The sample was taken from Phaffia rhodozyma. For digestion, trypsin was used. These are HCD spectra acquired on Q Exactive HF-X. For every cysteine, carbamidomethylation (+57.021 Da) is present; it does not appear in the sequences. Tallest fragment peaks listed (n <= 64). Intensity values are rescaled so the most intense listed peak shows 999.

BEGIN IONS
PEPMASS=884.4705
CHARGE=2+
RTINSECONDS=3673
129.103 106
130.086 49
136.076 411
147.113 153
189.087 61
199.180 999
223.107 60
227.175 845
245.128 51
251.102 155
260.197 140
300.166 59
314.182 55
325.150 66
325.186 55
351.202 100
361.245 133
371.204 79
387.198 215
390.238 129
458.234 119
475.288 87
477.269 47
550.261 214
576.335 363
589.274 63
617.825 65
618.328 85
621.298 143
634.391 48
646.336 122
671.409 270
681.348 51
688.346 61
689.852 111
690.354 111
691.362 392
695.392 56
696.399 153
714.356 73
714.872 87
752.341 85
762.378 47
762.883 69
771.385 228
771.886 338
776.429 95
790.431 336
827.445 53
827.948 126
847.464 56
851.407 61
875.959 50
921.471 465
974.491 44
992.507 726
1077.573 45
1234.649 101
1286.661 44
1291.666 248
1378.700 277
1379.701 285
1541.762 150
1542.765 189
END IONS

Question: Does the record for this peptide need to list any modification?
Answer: Yes. Modification(s): a diglycine remnant of ubiquitin on K6.

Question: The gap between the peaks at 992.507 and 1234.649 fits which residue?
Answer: The gap comes to 242.142. The residue that fits is lysine (K) with a diglycine remnant of ubiquitin, residue mass 242.138.

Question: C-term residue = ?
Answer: Lysine [K].

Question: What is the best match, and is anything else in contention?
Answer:
* LIYSGK(+114.04)AMVDTNTLK | firm

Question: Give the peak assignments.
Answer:
129.103 → y1-H2O
130.086 → y1-NH3
136.076 → immonium Y
147.113 → y1
199.180 → a2
223.107 → YS-CO internal
227.175 → b2
251.102 → YS internal
260.197 → y2
300.166 → GK(+114.04) internal
314.182 → K(+114.04)A internal
361.245 → y3
371.204 → GK(+114.04)A internal
387.198 → SGK(+114.04) internal
390.238 → b3
458.234 → SGK(+114.04)A internal
475.288 → y4
477.269 → b4
550.261 → YSGK(+114.04) internal
576.335 → y5
617.825 → y10++
618.328 → y10++ M+1
646.336 → y11++
689.852 → y12++
690.354 → y12++ M+1
691.362 → y6
762.378 → y13-H2O++
762.883 → y13-H2O++ M+1
771.385 → y13++
771.886 → y13++ M+1
776.429 → b6
790.431 → y7
847.464 → b7
875.959 → precursor-NH3++
921.471 → y8
974.491 → y9-H2O
992.507 → y9
1077.573 → b9
1234.649 → y10
1291.666 → y11
1378.700 → y12
1379.701 → y12 M+1
1541.762 → y13
1542.765 → y13 M+1

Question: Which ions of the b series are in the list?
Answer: b2, b3, b4, b6, b7 and b9.

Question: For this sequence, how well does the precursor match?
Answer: Theory gives m/z 884.4691; the error is then +1.6 ppm.

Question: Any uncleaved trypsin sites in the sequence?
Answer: No.

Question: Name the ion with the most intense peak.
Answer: That peak, m/z 199.180, is a2: the first 2 residues (LI), charge 1+, minus CO.